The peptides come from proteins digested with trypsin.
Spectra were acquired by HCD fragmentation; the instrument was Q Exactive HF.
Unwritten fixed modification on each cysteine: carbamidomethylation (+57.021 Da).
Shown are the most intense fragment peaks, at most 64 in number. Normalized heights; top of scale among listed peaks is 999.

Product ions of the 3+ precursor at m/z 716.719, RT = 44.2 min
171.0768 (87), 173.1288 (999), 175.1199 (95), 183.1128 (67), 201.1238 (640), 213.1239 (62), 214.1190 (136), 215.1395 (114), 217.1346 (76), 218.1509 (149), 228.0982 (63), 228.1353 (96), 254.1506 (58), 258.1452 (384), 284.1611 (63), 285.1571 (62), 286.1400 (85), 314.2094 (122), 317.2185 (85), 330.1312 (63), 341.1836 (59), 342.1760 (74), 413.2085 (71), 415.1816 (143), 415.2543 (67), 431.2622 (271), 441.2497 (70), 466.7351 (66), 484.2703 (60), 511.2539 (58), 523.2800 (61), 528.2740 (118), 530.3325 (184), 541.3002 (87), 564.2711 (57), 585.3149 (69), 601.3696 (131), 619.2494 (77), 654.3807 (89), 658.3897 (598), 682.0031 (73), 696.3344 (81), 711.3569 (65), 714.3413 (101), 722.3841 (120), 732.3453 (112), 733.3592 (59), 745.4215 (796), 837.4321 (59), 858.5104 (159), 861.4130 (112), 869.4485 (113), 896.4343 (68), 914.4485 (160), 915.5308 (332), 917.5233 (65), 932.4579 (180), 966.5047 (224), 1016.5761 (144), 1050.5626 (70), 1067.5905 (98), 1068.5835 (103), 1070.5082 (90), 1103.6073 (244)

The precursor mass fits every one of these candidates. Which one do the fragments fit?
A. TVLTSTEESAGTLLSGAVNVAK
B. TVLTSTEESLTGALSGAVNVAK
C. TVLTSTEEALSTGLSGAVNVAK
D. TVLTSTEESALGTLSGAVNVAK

Candidate C. Matching the b and y ions to the spectrum gives 12 for A, 12 for B, 16 for C and 13 for D.

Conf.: near certain, 99%
Peaks accounted for:
- 173.13: a2
- 183.11: b2-H2O
- 201.12: b2
- 214.12: int. VN
- 215.14: int. LT
- 218.15: y2
- 228.14: int. GAV
- 258.15: int. GLS
- 285.16: int. AVN
- 314.21: b3
- 317.22: y3
- 330.13: int. EEA
- 342.18: int. GAVN
- 415.25: b4
- 431.26: y4
- 484.27: b5-H2O
- 530.33: y5
- 601.37: y6
- 658.39: y7
- 745.42: y8
- 858.51: y9
- 861.41: b8
- 914.45: b9-H2O
- 915.53: y10
- 932.46: b9
- 1016.58: y11
- 1103.61: y12